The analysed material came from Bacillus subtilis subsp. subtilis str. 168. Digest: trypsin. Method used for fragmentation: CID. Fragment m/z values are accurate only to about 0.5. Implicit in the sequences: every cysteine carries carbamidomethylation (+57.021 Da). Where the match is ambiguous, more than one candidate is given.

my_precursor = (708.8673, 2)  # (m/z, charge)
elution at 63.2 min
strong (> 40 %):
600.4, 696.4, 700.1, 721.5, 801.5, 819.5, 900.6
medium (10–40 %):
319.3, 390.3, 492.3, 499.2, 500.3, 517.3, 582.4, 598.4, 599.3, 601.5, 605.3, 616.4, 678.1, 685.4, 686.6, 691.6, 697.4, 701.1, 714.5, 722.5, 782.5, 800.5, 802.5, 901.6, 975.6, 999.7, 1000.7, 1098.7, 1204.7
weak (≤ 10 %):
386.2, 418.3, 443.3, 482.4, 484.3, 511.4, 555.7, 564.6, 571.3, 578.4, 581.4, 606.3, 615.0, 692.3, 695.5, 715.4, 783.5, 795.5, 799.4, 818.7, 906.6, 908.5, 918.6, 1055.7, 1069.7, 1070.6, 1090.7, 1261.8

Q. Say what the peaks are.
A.
ion	m/z
y3	319.3
y4	390.3
y6	600.4
y7	714.5
y8	801.5
y9	900.6
y10	999.7
y11++	564.6
y12++	615.0
b4	418.3
b5	517.3
b6	616.4
b11	1098.7
y6-H2O	582.4
b5-H2O	499.2
b6-H2O	598.4
b6-NH3	599.3
b7-H2O	685.4
b8-H2O	799.4
b8-NH3	800.5
parent-H2O++	700.1
y6 isotope	601.5
y7 isotope	715.4
y8 isotope	802.5
y9 isotope	901.6
y10 isotope	1000.7

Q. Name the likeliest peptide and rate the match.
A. {"MGTQVVSNPLAGSR": 0.99}

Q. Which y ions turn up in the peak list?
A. y3, y4, y6, y7, y8, y9, y10, y11 and y12.

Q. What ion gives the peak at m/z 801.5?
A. The ion observed at m/z 801.5 is y8. It represents the last 8 residues (SNPLAGSR), charge 1+.